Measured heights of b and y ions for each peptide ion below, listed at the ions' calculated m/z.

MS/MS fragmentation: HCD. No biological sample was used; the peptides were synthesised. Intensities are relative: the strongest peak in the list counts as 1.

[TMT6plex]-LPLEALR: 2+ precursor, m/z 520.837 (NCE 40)
175.119	0.810 = y1
288.203	0.040 = y2
343.254	0.900 = b1
349.713	0.030 = y6 2+
359.240	0.380 = y3
440.307	0.050 = b2
488.283	0.050 = y4
553.391	0.210 = b3
601.367	0.050 = y5
682.434	0.500 = b4
698.420	1.000 = y6
753.471	0.370 = b5
866.555	0.080 = b6

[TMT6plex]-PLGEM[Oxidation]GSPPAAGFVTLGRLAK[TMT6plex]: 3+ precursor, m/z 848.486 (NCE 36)
376.276	0.300 = y1
440.307	0.400 = b2
447.313	0.200 = y2
497.328	0.200 = b3
560.397	0.200 = y3
626.371	0.400 = b4
765.472	0.200 = y13 2+
813.998	1.000 = y14 2+
857.514	0.100 = y15 2+
886.025	0.300 = y16 2+
917.460	0.400 = b7
987.651	0.200 = y7
1052.575	0.100 = y19 2+
1290.810	0.100 = y10
1529.937	0.100 = y13
1626.989	0.200 = y14

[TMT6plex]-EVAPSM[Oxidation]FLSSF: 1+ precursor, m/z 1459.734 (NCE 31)
359.213	0.270 = b1
458.281	0.500 = b2
529.318	1.000 = b3
600.303	0.010 = y5
626.371	0.050 = b4
713.403	0.200 = b5
860.439	0.110 = b6
931.423	0.090 = y8
1002.460	0.030 = y9
1007.507	0.140 = b7
1120.591	0.120 = b8
1207.623	0.050 = b9
1294.655	0.020 = b10

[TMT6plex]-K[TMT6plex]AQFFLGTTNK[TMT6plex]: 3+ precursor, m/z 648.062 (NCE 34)
294.218	0.071 = b1 2+
329.736	0.071 = b2 2+
376.276	0.179 = y1
393.766	0.571 = b3 2+
467.300	0.714 = b4 2+
490.319	0.250 = y2
540.834	1.000 = b5 2+
587.428	0.036 = b1
591.366	0.214 = y3
597.376	0.536 = b6 2+
625.887	0.286 = b7 2+
676.411	0.107 = b8 2+
692.414	0.107 = y4
749.435	0.428 = y5
786.524	0.036 = b3
862.520	0.143 = y6
1009.588	0.071 = y7
1080.661	0.036 = b5

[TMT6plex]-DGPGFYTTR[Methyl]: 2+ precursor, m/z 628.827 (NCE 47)
189.135	1.000 = y1
290.182	0.140 = y2
345.197	0.840 = b1
391.230	0.070 = y3
402.219	0.350 = b2
499.271	0.050 = b3
554.293	0.080 = y4
556.293	0.790 = b4
701.362	0.030 = y5
703.361	0.550 = b5
758.383	0.040 = y6
855.436	0.050 = y7
866.425	0.110 = b6
912.457	0.410 = y8
967.472	0.040 = b7

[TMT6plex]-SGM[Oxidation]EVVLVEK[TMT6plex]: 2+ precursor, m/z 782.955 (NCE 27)
317.202	0.300 = b1
374.224	0.120 = b2
376.276	1.000 = y1
505.318	0.750 = y2
521.259	0.140 = b3
604.387	0.560 = y3
650.302	0.300 = b4
717.471	0.710 = y4
749.370	0.360 = b5
816.539	0.630 = y5
848.439	0.410 = b6
915.608	0.380 = y6
961.523	0.310 = b7
1044.650	0.160 = y7
1060.591	0.260 = b8
1189.634	0.260 = b9
1191.686	0.050 = y8
1248.707	0.080 = y9

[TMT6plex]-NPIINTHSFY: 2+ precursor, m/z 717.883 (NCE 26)
182.081	0.010 = y1
329.150	0.010 = y2
344.213	0.090 = b1
416.182	0.010 = y3
441.266	0.010 = b2
510.295	0.390 = b7 2+
553.241	0.080 = y4
553.811	1.000 = b8 2+
627.346	0.290 = b9 2+
654.288	0.040 = y5
667.434	0.140 = b4
768.331	0.040 = y6
781.477	0.140 = b5
881.415	0.020 = y7
882.525	0.280 = b6
1019.584	0.060 = b7
1091.552	0.050 = y9

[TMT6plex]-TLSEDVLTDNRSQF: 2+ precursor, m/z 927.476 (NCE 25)
331.218	0.170 = b1
381.177	0.020 = y3
444.302	0.170 = b2
531.334	0.080 = b3
537.278	0.020 = y4
651.321	1.000 = y5
660.377	0.120 = b4
737.391	0.100 = b11 2+
766.348	0.040 = y6
775.404	0.480 = b5
780.907	0.040 = b12 2+
844.936	0.150 = b13 2+
867.396	0.090 = y7
874.472	0.130 = b6
980.480	0.090 = y8
987.556	0.120 = b7
1079.548	0.280 = y9
1088.604	0.030 = b8
1194.575	0.060 = y10
1203.631	0.410 = b9
1410.650	0.050 = y12

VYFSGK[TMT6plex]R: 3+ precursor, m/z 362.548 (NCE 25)
175.119	0.040 = y1
263.139	0.040 = b2
295.203	0.020 = y3 2+
338.719	0.100 = y4 2+
412.253	1.000 = y5 2+
493.785	0.900 = y6 2+

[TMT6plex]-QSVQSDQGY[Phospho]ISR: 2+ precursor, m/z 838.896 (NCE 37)
175.119	0.560 = y1
262.151	0.280 = y2
358.229	0.880 = b1
375.235	0.140 = y3
445.261	0.670 = b2
544.329	0.560 = b3
672.388	0.570 = b4
675.286	0.160 = y5
759.420	0.190 = b5
803.345	0.310 = y6
874.447	1.000 = b6
918.372	0.130 = y7
1002.505	0.140 = b7
1005.404	0.240 = y8
1059.527	0.170 = b8
1232.531	0.130 = y10
1302.557	0.230 = b9
1319.563	0.360 = y11
1502.673	0.120 = b11

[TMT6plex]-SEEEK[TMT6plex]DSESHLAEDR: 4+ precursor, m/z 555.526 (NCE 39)
175.119	0.360 = y1
290.146	0.210 = y2
302.158	0.010 = y5 2+
317.202	0.020 = b1
370.688	0.200 = y6 2+
414.204	0.170 = y7 2+
419.188	0.100 = y3
446.245	0.060 = b2
490.226	0.810 = y4
522.241	0.060 = y9 2+
531.298	0.100 = b5 2+
539.598	0.180 = b10 3+
575.287	0.080 = b3
577.293	0.070 = b11 3+
588.811	0.560 = b6 2+
600.972	0.030 = b12 3+
603.310	0.760 = y5
632.327	0.170 = b7 2+
643.986	0.040 = b13 3+
682.329	0.110 = b14 3+
696.848	0.680 = b8 2+
704.330	0.030 = b4
740.369	1.000 = y6
758.384	0.020 = y11 2+
808.894	0.100 = b10 2+
827.401	0.050 = y7
887.426	0.020 = y13 2+